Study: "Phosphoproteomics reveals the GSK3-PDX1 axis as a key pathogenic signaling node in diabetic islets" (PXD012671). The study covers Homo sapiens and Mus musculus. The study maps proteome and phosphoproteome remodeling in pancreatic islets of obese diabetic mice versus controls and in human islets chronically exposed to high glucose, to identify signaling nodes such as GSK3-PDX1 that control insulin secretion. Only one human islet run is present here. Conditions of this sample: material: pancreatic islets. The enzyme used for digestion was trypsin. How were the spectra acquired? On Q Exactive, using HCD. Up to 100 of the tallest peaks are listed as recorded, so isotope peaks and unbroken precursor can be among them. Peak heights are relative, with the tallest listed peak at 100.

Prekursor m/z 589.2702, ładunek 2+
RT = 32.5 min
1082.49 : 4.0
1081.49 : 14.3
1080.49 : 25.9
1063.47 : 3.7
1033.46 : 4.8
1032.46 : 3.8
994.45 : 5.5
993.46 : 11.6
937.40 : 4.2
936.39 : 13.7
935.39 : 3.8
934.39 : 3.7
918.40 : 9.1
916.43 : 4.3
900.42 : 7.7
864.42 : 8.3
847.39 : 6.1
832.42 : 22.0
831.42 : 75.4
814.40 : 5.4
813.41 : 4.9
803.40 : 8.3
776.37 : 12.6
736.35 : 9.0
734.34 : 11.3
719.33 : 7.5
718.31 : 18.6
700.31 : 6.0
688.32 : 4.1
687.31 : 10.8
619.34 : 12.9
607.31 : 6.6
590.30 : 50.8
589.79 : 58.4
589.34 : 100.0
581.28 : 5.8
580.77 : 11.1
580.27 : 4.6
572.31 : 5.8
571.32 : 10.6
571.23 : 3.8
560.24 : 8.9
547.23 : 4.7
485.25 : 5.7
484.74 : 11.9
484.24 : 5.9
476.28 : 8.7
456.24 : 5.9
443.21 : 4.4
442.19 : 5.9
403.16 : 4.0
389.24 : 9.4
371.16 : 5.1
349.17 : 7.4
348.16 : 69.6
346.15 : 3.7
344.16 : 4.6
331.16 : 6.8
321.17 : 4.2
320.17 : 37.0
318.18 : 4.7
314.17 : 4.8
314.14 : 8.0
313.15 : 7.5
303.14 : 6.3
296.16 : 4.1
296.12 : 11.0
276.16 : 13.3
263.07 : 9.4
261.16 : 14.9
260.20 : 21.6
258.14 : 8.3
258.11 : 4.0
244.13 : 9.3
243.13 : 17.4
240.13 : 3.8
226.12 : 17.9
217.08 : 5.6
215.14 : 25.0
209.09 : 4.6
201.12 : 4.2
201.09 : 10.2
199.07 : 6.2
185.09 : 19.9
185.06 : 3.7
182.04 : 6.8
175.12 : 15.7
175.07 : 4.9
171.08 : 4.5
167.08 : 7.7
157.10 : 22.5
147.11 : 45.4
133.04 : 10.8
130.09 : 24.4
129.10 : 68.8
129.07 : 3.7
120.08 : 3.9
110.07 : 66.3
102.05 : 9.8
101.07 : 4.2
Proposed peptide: PSEQEMSEIK (prob. 0.90)
Modifications: none | Theoretical neutral mass: 1176.5333 Da | Bonds covered: 9 of 9 | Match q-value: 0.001 | From protein: Brefeldin A-inhibited guanine nucleotide-exchange protein 1 (ARFGEF1, Q9Y6D6) | Protein positions: 645-654 | Precursor neutral mass: 1176.526 Da | Stretches of unproven order: none
Identified fragments:
mz,ion
129.10,y1-H2O
147.11,y1
1080.49,y9
130.09,y1-NH3
157.10,a2
260.20,y2
185.09,b2
1081.49,y9 iso1
993.46,y8
296.12,b3-H2O
102.05,imm. E
389.24,y3
736.35,y6
476.28,y4
864.42,y7
314.14,b3
167.08,b2-H2O
719.33,y6-NH3
607.31,y5
847.39,y7-NH3
442.19,b4
994.45,y8 iso1
580.27,p-H2O 2+
101.07,imm. Q
1082.49,y9 iso2
1063.47,y9-NH3